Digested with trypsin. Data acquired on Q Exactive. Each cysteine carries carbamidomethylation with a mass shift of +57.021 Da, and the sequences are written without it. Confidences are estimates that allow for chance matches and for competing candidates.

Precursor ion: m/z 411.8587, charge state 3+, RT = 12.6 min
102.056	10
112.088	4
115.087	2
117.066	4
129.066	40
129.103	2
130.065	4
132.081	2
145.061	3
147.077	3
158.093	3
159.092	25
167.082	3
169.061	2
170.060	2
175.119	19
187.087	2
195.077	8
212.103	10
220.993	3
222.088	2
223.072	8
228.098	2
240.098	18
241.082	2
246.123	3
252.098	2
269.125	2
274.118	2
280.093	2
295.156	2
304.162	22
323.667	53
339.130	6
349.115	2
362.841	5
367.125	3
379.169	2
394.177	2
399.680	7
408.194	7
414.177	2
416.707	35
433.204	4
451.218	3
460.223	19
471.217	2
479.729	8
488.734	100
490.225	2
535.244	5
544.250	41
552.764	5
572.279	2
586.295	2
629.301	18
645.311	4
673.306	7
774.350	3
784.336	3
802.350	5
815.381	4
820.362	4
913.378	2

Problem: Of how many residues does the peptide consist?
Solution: Number of residues: 10.

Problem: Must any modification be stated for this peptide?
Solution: No, none.

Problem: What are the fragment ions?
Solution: 175.119 (y1 +R) | 304.162 (y2 +E) | 433.204 (y3 +E) | 295.156 (y4^2 +R) | 323.667 (y5^2 +G) | 416.707 (y6^2 +W) | 460.223 (y7^2 +S) | 488.734 (y8^2 +G) | 552.764 (y9^2 +Q) | 158.093 (y1-17) | 572.279 (y4-17) | 629.301 (y5-17) | 815.381 (y6-17) | 408.194 (y6-17^2) | 451.218 (y7-18^2) | 479.729 (y8-18^2) | 544.250 (y9-17^2) | 240.098 (b2-18) | 241.082 (b2-17) | 784.336 (b7-17) | 913.378 (b8-17) | 102.056 (a1) | 117.066 (int. GS-28) | 145.061 (int. GS) | 246.123 (int. SW-28) | 274.118 (int. SW) | 112.088 (imm R-17) | 159.092 (imm W)

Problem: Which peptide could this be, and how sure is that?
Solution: EQGSWGREER
How sure: very high
Next best: none found

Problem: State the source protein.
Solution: Galectin-7 (LGALS7, P47929), residues 66 to 75.

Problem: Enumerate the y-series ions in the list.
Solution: y1, y2, y3, y4, y5, y6, y7, y8 and y9.

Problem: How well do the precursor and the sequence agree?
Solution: The theoretical value, m/z 411.8584, yields a relative error of +0.7 ppm.